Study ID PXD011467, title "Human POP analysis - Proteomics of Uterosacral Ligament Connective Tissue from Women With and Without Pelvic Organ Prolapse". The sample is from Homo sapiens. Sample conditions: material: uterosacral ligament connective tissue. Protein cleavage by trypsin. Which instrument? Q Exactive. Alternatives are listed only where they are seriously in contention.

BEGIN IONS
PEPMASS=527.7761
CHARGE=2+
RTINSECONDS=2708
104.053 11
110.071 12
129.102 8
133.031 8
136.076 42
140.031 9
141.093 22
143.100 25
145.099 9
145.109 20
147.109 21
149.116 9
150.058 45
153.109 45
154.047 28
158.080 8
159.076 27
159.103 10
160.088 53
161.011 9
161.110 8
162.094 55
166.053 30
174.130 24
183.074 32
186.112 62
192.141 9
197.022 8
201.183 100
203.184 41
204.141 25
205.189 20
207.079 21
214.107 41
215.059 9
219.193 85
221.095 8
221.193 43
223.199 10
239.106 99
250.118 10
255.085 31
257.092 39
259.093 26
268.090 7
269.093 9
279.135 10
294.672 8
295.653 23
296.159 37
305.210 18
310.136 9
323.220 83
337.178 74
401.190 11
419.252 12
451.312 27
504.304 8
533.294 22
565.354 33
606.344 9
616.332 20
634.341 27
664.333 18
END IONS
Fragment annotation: y1 (150.06), b4 (634.34), b3 (533.29), y2 (207.08), b4-H2O (616.33), tag ion (305.21), b2 (419.25), imm. M (104.05), a4 (606.34)
Peptide: (itraq8)-GGNTLTGM - 70%